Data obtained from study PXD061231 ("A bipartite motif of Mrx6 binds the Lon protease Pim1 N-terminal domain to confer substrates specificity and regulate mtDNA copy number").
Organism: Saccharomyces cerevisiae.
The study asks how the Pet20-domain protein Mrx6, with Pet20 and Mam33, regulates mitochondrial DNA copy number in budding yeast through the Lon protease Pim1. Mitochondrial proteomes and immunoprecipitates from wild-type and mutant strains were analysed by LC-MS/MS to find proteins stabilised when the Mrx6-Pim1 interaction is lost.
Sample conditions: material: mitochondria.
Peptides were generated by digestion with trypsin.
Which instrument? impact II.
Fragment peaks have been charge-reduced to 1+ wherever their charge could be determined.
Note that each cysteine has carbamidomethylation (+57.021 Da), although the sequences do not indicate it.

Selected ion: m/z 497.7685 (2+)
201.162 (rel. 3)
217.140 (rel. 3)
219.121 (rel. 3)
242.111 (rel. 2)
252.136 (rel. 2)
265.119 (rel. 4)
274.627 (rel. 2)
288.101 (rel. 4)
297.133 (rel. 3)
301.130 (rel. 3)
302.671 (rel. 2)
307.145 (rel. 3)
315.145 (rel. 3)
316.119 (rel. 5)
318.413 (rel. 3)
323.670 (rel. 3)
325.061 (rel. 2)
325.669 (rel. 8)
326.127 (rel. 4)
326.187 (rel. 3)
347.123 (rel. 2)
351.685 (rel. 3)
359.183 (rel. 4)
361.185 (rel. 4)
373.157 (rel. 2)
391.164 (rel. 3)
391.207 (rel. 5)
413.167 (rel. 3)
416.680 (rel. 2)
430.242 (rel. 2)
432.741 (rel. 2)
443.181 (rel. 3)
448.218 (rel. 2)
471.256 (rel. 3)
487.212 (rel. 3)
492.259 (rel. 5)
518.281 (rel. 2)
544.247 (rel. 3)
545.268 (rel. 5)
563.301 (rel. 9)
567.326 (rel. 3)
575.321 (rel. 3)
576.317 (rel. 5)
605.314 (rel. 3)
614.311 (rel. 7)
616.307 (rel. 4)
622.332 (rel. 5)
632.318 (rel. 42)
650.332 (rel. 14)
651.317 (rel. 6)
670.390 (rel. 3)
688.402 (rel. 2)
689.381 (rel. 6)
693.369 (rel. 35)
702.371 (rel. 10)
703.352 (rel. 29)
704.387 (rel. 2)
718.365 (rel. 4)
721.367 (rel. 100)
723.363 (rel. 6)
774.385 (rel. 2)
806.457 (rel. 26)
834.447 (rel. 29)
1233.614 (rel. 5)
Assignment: RYATASAIAA (confidence 95%)
Modifications: none
Precursor mass error: -1.9 ppm
Bonds covered: 6 of 9
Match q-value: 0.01
Measured neutral mass: 993.522 Da
Specificity: one end was not made by the enzyme
Order not fixed by the main ion series: R1-A3
Fragment assignments: b6++ = 325.669, b7++ = 361.185, b3 = 391.207, b4 = 492.259, b5 = 563.301, a6 = 622.332, b6-H2O = 632.318, b6 = 650.332, a7 = 693.369, b7-H2O = 703.352, b7 = 721.367, a8 = 806.457, b8 = 834.447